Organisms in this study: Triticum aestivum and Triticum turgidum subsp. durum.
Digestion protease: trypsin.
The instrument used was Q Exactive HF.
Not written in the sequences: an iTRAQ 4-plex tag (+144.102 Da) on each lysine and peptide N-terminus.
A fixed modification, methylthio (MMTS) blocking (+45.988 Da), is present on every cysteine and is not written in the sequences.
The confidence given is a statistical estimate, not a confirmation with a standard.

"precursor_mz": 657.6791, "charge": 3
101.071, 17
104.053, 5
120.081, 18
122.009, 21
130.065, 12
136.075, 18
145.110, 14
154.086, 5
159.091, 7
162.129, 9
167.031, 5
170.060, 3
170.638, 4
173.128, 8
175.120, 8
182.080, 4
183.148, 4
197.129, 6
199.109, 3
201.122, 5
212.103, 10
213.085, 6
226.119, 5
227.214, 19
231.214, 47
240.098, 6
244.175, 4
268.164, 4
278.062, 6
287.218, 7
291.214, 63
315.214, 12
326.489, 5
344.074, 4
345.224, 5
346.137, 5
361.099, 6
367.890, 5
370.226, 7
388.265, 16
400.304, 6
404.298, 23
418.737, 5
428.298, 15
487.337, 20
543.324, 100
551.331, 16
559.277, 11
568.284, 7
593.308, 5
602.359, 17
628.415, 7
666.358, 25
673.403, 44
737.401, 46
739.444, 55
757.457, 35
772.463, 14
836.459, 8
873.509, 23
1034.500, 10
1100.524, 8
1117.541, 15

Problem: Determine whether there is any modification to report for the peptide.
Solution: Yes: oxidation on M13.

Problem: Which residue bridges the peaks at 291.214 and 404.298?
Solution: The gap equals 113.084 and corresponds to leucine or isoleucine (L/I), which has a residue mass of 113.084.

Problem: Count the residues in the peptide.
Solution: Number of residues: 15.

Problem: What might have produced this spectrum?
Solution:
  GLLDLTCQTVADM(ox)IK [99%]

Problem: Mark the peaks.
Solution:
y(1) 291.214
y(2) 404.298
y(3) 551.331
y(4) 666.358
y(5) 737.401
y(6) 836.459
y(6)++ 418.737
b(2) 315.214
b(3) 428.298
b(4) 543.324
b(6) 757.457
b(8) 1034.500
y(3)-CH4SO 487.337
y(4)-CH4SO 602.359
y(6)-CH4SO 772.463
y(7)-CH4SO 873.509
b(6)-H2O 739.444
b(9)-H2O 1117.541
a(2) 287.218
a(3) 400.304
int(TV-CO) 173.128
int(TV) 201.122
int(CQ) 278.062
Q immonium 101.071
M immonium 104.053
tag ion 145.110

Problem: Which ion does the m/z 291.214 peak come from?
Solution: The peak at m/z 291.214 is y(1): the last residue (K), charge 1+.

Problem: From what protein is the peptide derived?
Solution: SKP1-like protein (TRITD_2Bv1G243210, A0A9R1RTV4, Triticum turgidum), residues 128 to 142; number of other genes with the same peptide: 36.

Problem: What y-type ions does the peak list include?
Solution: y1, y2, y3, y4, y5 and y6.